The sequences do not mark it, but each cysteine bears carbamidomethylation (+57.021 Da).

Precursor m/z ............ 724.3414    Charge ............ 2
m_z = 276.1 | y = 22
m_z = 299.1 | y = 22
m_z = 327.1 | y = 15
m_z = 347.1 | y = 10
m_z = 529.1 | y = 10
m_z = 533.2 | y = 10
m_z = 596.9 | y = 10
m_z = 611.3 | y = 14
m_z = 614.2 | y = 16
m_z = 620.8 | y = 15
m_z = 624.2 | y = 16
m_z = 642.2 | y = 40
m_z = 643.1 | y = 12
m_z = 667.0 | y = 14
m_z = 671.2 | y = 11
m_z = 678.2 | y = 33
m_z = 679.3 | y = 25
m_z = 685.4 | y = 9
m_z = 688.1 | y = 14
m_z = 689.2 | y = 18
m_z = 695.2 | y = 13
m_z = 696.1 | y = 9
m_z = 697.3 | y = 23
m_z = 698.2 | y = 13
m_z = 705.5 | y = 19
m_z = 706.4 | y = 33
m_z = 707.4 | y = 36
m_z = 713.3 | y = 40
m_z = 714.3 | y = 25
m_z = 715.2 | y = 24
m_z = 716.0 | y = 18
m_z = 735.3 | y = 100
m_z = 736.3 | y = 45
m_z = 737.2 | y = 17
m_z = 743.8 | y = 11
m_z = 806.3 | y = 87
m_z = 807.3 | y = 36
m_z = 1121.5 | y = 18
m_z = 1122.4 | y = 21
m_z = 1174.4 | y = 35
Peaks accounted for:
* 678.2 = y6
* 735.3 = y7
* 806.3 = y8
* 1121.5 = y11
* 327.1 = b2
* 529.1 = b4
* 642.2 = b5
* 713.3 = b6
* 624.2 = b5-H2O
* 695.2 = b6-H2O
* 299.1 = a2
* 614.2 = a5
* 643.1 = b5 13C
* 736.3 = y7 13C
* 807.3 = y8 13C
Best match: YYSDIAGPEYAAK (very high, 99%)
Molecular formula: C67H94N14O22 | Monoisotopic mass: 1446.6667 Da | Bond coverage: 5 of 12 | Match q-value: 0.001 | Observed mass: 1446.668 Da

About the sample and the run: Untargeted LC-MS runs of samples labelled Opuntia (prickly pear cactus), in two groups coded E and EndoR that were acquired on different occasions. Proteolytic enzyme: trypsin. These are CID spectra. Expect fragment mass errors of up to 0.5 m/z.